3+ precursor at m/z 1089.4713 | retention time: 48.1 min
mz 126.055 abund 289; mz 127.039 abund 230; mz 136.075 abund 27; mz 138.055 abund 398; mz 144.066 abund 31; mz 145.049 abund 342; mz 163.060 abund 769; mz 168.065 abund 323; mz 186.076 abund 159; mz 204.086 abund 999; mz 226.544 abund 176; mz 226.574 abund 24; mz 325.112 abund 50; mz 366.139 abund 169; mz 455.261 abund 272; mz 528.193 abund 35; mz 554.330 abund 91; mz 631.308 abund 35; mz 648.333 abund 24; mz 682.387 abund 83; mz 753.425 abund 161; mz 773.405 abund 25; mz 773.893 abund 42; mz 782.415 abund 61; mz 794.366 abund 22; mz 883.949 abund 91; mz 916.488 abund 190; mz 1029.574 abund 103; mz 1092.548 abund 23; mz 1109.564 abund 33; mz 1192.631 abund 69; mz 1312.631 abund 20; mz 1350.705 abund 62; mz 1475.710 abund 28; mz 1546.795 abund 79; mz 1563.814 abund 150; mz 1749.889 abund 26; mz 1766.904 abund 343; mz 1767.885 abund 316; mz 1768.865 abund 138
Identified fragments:
- 455.261: y5
- 554.330: y6 +V
- 682.387: y7 +Q
- 753.425: y8 +A
- 916.488: y9 +Y
- 1029.574: y10 +L
- 1192.631: y11 +Y
- 1350.705: y13 +GT
- 648.333: b6
- 1109.564: b10
- 631.308: b6-NH3
- 794.366: b7-NH3
- 138.055: HexNAc fragment oxonium
- 144.066: HexNAc fragment oxonium
- 168.065: HexNAc-2H2O oxonium
- 186.076: HexNAc-H2O oxonium
- 204.086: HexNAc oxonium
- 366.139: HexHexNAc oxonium
- 528.193: Hex2HexNAc oxonium
- 782.415: Y0^2+
- 883.949: Y1^2+
- 1563.814: Y0
- 1766.904: Y1
- 136.075: imm Y
Plausible peptides:
#1 VN[+1702.5813]GTYLYAQVPGGPK: fairly confident
Formula: C136H216N20O71 | Theoretical neutral mass: 3265.3906 Da | Matched intensity: 60% | Cleavages seen: 8 of 14 | Residues the ladder does not order: V1-N2, G3-T4, P11-K15

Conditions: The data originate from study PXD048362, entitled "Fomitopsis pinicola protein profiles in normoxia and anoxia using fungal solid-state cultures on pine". organism=Fomitopsis pinicola. Digestion was done with trypsin. Mass spectrometer: Orbitrap Exploris 480.